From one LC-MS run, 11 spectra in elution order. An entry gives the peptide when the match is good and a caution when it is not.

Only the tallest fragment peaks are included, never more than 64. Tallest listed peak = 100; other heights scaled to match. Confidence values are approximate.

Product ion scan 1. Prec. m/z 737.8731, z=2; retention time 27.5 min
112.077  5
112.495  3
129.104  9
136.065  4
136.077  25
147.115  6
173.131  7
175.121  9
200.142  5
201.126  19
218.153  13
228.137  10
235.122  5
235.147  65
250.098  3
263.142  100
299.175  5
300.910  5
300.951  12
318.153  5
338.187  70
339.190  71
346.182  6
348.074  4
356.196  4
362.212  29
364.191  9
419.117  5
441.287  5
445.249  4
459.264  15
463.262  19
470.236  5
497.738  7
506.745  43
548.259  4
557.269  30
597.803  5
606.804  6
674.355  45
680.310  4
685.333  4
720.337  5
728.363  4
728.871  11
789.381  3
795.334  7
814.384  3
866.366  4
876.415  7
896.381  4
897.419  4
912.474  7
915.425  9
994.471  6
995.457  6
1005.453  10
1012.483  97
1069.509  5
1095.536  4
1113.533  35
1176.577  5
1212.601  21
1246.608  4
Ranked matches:
#1 VYVTPTETNHDAK (prob. 99%)
Cleavages seen: 8 of 12; Residues whose order the peaks leave open: V1-Y2, T8-D11
Annotation: b2 (263.142); y9 (1012.483); a2 (235.147); y9++ (506.745); y10 (1113.533); y10++ (557.269); b3 (362.212); Y immonium (136.077); y11 (1212.601); y2-NH3 (201.126); b4 (463.262); y2 (218.153); prec-H2O++ (728.871); int(YVT) (364.191); y1-H2O (129.104); y8 (915.425); y9-H2O++ (497.738); y9-NH3 (995.457); y1 (147.115); y9-H2O (994.471); int(YVT-H2O) (346.182); y11++ (606.804); y11-H2O++ (597.803); y2-H2O (200.142); int(PTETNH) (680.310); y6 (685.333); b4-H2O (445.249); y8-H2O (897.419); y10-H2O++ (548.259); y7 (814.384)

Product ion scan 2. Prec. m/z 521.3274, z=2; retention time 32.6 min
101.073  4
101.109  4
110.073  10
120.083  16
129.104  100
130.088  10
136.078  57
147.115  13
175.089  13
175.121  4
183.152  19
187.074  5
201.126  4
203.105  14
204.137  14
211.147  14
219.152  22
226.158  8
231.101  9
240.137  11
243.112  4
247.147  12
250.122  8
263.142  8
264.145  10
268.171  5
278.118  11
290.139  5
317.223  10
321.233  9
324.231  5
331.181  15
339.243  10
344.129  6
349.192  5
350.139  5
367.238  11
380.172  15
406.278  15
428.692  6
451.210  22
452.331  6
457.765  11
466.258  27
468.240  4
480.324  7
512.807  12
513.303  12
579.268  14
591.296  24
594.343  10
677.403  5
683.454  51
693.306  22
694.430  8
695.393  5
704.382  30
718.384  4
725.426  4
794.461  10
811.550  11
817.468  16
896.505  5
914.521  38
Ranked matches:
#1 TEKPGLVIGK (prob. 99%)
Cleavages seen: 5 of 9; Protein match: RNA-binding protein KhpB (khpB, A0AAW8REP2); Residues whose order the peaks leave open: T1-E2, P4-V7
Annotation: y1-H2O (129.104); y7 (683.454); y8++ (406.278); y2 (204.137); a2 (203.105); y1 (147.115); prec-NH3++ (512.807); y8 (811.550); y3 (317.223); y1-NH3 (130.088); b2 (231.101); b7 (725.426); K immonium (101.109)

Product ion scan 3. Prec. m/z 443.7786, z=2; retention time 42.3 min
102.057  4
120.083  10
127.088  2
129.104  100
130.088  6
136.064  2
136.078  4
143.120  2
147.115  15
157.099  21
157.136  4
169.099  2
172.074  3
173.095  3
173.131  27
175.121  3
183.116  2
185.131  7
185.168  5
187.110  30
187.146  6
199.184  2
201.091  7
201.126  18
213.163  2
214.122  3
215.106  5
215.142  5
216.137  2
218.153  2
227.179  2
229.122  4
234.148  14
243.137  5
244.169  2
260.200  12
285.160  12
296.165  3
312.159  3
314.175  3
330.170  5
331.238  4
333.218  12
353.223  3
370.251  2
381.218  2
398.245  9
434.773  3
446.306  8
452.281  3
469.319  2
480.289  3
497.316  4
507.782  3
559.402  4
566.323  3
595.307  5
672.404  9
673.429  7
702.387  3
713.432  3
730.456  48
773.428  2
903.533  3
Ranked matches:
#1 GVGNLLVSK (prob. 99%)
Cleavages seen: 6 of 8; Residues whose order the peaks leave open: G1-V2, N4-L5
Annotation: a2 (129.104); y7 (730.456); int(VS) (187.110); b2 (157.099); y1 (147.115); y2 (234.148); y3 (333.218); int(GNL) (285.160); int(GNLL) (398.245); y4 (446.306); y6 (673.429); y1-NH3 (130.088); int(LV-CO) (185.168); y4-NH3++ (215.142); y7-NH3 (713.432); prec-H2O++ (434.773); int(GN) (172.074); b3 (214.122); int(LL-CO) (199.184); int(LV) (213.163); int(LL) (227.179); int(VS-H2O) (169.099); y2-H2O (216.137)

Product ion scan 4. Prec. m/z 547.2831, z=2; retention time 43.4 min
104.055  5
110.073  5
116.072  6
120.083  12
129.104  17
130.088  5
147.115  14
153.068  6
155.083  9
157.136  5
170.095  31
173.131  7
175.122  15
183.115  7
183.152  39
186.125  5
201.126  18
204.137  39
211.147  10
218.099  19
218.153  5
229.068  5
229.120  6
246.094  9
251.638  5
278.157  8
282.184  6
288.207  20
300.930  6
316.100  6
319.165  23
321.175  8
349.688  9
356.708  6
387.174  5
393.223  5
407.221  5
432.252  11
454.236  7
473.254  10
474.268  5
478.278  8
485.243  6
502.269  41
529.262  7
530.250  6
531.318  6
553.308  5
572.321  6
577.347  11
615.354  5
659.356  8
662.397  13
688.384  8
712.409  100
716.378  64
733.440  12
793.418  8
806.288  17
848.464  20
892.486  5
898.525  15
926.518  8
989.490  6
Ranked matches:
#1 NMDGVVTVMK (prob. 90%)
Cleavages seen: 6 of 9; Residues whose order the peaks leave open: N1-M2, G4-V5, T7-V8
Annotation: y8 (848.464); a2 (218.099); y1-H2O (129.104); y1 (147.115); y7 (733.440); y5 (577.347); b2 (246.094); y2 (278.157); y4 (478.278); b2-NH3 (229.068); y1-NH3 (130.088); M immonium (104.055)
Probably co-isolated: RTGASVSGPIPLPTER/3 at m/z 546.65, with y1 (175.122); b5 (473.254); y4 (502.269); b6 (572.321); y5 (615.354); b7 (659.356); y6 (712.409); b8 (716.378); b10 (926.518)

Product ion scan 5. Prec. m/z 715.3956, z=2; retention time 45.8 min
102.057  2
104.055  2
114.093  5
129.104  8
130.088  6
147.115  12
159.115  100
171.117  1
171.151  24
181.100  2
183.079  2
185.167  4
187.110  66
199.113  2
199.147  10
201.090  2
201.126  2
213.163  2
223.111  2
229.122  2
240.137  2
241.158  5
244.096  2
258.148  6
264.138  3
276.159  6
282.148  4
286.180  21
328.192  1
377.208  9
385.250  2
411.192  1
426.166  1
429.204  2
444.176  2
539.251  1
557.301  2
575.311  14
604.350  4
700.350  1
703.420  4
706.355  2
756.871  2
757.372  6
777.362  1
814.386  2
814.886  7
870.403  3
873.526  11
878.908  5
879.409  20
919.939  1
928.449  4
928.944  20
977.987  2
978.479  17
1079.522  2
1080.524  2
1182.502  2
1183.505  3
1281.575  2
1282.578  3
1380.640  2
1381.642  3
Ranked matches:
#1 EAENIGLVSTIQR (prob. 90%)
Cleavages seen: 5 of 12; Protein match: DRTGG domain-containing protein (CKN69_12340, A0A2R8A1G5); Residues whose order the peaks leave open: E1-A2, E3-N4, G6-L7, S9-R13
Annotation: y8 (873.526); y5 (604.350); y6 (703.420); a1 (102.057); b2 (201.090); b4 (444.176); b2-H2O (183.079); b4-H2O (426.166); b5-H2O (539.251)

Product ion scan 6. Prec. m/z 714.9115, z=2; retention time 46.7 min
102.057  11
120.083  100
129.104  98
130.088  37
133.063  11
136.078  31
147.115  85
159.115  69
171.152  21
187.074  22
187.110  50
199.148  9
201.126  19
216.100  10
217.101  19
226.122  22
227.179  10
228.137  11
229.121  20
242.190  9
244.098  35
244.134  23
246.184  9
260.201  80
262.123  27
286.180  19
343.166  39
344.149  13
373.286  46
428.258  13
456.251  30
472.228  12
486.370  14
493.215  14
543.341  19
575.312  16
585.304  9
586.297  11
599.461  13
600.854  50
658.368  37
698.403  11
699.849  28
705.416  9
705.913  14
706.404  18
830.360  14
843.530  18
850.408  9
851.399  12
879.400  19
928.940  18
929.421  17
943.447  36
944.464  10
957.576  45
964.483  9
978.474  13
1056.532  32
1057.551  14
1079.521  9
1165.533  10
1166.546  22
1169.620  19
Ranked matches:
#1 IDDKNEDIILLK (prob. 99%)
Cleavages seen: 10 of 11; Residues whose order the peaks leave open: E6-D7
Annotation: y1-H2O (129.104); y1 (147.115); y2 (260.201); y10++ (600.854); y3 (373.286); y8 (957.576); y1-NH3 (130.088); y11++ (658.368); b8 (943.447); b9 (1056.532); b2 (229.121); b10 (1169.620); a2 (201.126); y9++ (543.341); y7 (843.530); prec-NH3++ (706.404); prec-H2O++ (705.913); b7 (830.360); y4 (486.370); b3 (344.149); y5 (599.461); b8++ (472.228); E immonium (102.057); b5 (586.297); y2-H2O (242.190)

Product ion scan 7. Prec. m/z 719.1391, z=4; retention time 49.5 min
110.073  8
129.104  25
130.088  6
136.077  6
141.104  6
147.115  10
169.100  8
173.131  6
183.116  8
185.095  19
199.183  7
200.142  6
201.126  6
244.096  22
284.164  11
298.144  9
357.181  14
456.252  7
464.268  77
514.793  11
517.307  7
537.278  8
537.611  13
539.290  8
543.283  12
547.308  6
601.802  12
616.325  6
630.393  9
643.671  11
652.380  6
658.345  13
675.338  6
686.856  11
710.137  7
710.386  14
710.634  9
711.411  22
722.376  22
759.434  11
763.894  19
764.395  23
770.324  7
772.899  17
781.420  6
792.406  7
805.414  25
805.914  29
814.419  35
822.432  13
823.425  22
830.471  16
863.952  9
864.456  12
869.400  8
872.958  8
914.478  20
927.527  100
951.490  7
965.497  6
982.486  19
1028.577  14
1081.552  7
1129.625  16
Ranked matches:
#1 KATASTDYLHNIGATTVTTPAELQLEK (prob. 99%)
Cleavages seen: 17 of 26; Residues whose order the peaks leave open: K1-A2, T3-D7, Y8-L9, H10-N11, Q24-E26
Annotation: y8 (927.527); y8++ (464.268); b16-H2O++ (814.419); y1-H2O (129.104); b15-H2O++ isotope (764.395); b16++ (823.425); b14++ (722.376); b18-H2O++ (914.478); b15-H2O++ (763.894); b15++ (772.899); y10 (1129.625); y7 (830.471); y9 (1028.577); b12++ (658.345); b17-H2O++ isotope (864.456); b11++ (601.802); b6-NH3 (543.283); y6 (759.434); y9++ (514.793); b13++ (686.856); b3-NH3 (284.164); y1 (147.115); y5 (630.393); b17-H2O++ (863.952); int(PAE) (298.144); int(PAELQ) (539.290); b2-NH3 (183.116); H immonium (110.073); b17++ (872.958); int(PA) (169.100); y4 (517.307); b9 (951.490); b2 (200.142); int(TV-CO) (173.131); b19-NH3++ (965.497); y1-NH3 (130.088); b7 (675.338); Y immonium (136.077); int(PA-CO) (141.104); int(TV) (201.126)

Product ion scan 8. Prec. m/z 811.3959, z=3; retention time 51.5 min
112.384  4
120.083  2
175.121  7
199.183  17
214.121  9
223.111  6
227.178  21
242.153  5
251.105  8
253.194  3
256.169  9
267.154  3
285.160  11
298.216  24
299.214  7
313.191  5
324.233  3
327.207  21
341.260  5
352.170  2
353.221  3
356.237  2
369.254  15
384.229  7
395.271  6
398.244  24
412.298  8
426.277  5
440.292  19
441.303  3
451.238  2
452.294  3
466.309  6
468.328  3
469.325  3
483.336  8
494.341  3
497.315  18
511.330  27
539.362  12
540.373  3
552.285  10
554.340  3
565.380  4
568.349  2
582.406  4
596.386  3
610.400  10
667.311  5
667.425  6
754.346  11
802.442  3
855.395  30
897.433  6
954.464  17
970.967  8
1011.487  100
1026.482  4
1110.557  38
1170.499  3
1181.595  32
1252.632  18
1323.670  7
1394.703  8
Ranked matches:
#1 SYIQFGTDLTSSEHDQTVTFR (prob. 60%)
#2 another sequence or form (prob. 40%)
Annotation: b2 (251.105); y17++ (970.967); y1 (175.121); a2 (223.111); y16++ (897.433); y18-NH3++ (1026.482); F immonium (120.083)

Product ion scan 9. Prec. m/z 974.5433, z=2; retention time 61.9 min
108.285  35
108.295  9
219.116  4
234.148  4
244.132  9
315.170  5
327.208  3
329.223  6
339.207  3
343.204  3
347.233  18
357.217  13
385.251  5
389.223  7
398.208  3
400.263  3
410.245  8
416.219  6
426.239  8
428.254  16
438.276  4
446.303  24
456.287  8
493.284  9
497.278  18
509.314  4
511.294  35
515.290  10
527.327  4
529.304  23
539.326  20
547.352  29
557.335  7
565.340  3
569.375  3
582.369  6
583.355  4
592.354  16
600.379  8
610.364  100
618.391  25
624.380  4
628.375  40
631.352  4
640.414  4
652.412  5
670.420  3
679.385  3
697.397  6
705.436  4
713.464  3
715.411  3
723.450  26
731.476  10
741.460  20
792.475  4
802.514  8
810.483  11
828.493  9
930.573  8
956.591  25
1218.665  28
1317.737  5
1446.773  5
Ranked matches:
#1 AFIGIEVPNSEVSIVAFR (prob. 90%)
Cleavages seen: 5 of 17; Residues whose order the peaks leave open: A1-F2, I3-G4, P8-R18
Annotation: y11 (1218.665); b4 (389.223); y13 (1446.773); y12 (1317.737); b6 (631.352); b2 (219.116)

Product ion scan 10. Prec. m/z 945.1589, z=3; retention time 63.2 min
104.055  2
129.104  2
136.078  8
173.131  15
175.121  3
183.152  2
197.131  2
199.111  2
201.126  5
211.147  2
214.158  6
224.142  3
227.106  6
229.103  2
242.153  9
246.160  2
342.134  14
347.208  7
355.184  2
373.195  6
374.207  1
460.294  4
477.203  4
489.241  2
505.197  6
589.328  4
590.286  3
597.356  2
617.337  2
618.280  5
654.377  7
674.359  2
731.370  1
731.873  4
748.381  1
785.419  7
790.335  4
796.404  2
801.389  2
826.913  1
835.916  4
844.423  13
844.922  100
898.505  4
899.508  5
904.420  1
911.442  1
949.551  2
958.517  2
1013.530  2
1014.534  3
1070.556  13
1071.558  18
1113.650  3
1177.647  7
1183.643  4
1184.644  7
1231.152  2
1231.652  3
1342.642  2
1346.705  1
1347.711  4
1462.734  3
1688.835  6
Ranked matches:
#1 QLMPIYDKPMIYYPMSTLM(ox)LAGIK (prob. 55%)
#2 another sequence or form (prob. 45%)
Annotation: b2 (242.153); Y immonium (136.078); y11 (1177.647); b3 (373.195); a2 (214.158); y11++ (589.328); y11-CH4SO (1113.650); y21++ isotope (1231.652); b2-H2O (224.142); M immonium (104.055); b3-H2O (355.184); y1-H2O (129.104); y9 (949.551); y21++ (1231.152)

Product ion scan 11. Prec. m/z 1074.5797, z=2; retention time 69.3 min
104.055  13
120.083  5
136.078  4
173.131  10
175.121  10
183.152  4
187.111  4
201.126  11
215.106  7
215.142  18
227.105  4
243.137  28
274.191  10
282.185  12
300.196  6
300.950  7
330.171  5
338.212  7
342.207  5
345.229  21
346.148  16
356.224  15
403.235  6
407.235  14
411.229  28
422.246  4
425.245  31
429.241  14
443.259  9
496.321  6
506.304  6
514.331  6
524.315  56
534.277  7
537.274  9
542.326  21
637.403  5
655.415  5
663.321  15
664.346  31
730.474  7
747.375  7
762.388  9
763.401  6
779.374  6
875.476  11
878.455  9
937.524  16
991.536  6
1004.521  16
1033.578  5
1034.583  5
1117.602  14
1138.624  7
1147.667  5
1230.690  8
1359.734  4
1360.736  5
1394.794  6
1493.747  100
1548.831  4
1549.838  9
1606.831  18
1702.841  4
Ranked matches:
#1 EIISVIPEEFIVDGFDGIR (prob. 99%)
Cleavages seen: 11 of 18; Protein match: Cell division protein FtsA (ftsA, A0AAW8RCV2); Residues whose order the peaks leave open: E1-I2, P7-F10, G14-D16, G17-I18
Annotation: y13 (1493.747); b5-H2O (524.315); b4-H2O (425.245); y6 (664.346); b2 (243.137); b5 (542.326); y3 (345.229); y14 (1606.831); a2 (215.142); b3 (356.224); int(ISV-H2O) (282.185); int(IS) (201.126); int(IS-CO) (173.131); y1 (175.121); b4 (443.259); y8 (878.455); b3-H2O (338.212); y13++ (747.375); int(VD) (215.106); y7 (779.374); a5 (514.331); int(ISV) (300.196); y9 (991.536); b6 (655.415); b6-H2O (637.403); F immonium (120.083); int(PE) (227.105); int(SV) (187.111)

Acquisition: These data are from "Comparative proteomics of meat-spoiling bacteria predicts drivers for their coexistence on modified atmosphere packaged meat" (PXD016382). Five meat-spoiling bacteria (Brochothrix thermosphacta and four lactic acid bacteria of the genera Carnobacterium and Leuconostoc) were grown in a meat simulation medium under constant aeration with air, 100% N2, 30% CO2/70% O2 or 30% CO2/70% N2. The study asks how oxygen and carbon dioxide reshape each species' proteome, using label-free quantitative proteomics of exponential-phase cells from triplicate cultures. The sample: material: bacterial cells; medium: meat simulation medium; time: exponential growth phase. Protein cleavage by trypsin. Instrument: Q Exactive HF-X; fragmentation: HCD.